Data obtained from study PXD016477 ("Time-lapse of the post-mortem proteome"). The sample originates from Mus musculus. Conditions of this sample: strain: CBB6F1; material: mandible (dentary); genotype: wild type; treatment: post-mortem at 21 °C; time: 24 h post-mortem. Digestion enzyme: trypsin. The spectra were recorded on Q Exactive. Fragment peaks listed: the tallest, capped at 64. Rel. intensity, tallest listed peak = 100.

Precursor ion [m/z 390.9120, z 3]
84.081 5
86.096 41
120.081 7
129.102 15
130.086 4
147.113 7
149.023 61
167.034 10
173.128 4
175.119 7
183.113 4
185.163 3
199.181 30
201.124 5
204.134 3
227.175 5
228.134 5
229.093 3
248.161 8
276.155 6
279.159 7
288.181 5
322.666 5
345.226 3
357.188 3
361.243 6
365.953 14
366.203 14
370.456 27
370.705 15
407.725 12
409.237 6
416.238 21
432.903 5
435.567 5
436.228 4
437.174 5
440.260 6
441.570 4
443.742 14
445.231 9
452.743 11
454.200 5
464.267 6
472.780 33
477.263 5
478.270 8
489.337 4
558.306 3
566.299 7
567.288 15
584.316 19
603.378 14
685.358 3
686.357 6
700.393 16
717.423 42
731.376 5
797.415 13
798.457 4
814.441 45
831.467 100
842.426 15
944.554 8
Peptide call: LILNNNKLTK (confident, 99%)
Modified residues: none; Calculated mass: 1169.7132 Da; Matched intensity: 54%; Cleavages seen: 8 of 9; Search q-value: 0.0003; Organism: Mus musculus; Precursor neutral mass: 1169.714 Da; Residues whose order the peaks leave open: none
Fragment ions: 147.113 -> y(1), 248.161 -> y(2), 361.243 -> y(3), 489.337 -> y(4), 603.378 -> y(5), 717.423 -> y(6), 831.467 -> y(7), 416.238 -> y(7)^2+, 944.554 -> y(8), 472.780 -> y(8)^2+, 227.175 -> b(2), 129.102 -> y(1)-18, 130.086 -> y(1)-17, 700.393 -> y(6)-17, 814.441 -> y(7)-17, 407.725 -> y(7)-17^2+, 464.267 -> y(8)-17^2+, 199.181 -> a(2), 228.134 -> int(LN), 229.093 -> int(NN), 357.188 -> int(NNK), 84.081 -> imm(K-17), 86.096 -> imm(L/I)